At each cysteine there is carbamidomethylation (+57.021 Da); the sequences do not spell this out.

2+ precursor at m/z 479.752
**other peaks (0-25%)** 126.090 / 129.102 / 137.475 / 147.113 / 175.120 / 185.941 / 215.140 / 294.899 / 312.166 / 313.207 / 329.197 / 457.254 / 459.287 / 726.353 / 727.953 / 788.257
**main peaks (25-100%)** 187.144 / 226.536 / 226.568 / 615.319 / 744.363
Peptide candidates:
1. TIEGTGAPGR - firm, 99%
Monoisotopic mass: 957.4880 Da | Share of listed intensity explained: 64% | Backbone bonds with an ion: 5 of 9 | Protein: TOG domain-containing protein (FOMPIDRAFT_128315, S8DZQ3) | Observed mass: 957.489 Da
Explained peaks:
| m/z | ion |
|---|---|
| 187.144 | a2 |
| 744.363 | y8 |
| 615.319 | y7 |
| 215.140 | b2 |
| 726.353 | y8-H2O |
| 457.254 | y5 |
| 312.166 | y3-NH3 |
| 329.197 | y3 |
| 175.120 | y1 |

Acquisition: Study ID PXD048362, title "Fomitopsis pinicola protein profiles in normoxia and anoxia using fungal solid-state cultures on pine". Sample: Fomitopsis pinicola. Protein digestion was performed with trypsin. Mass spectrometer: Orbitrap Exploris 480.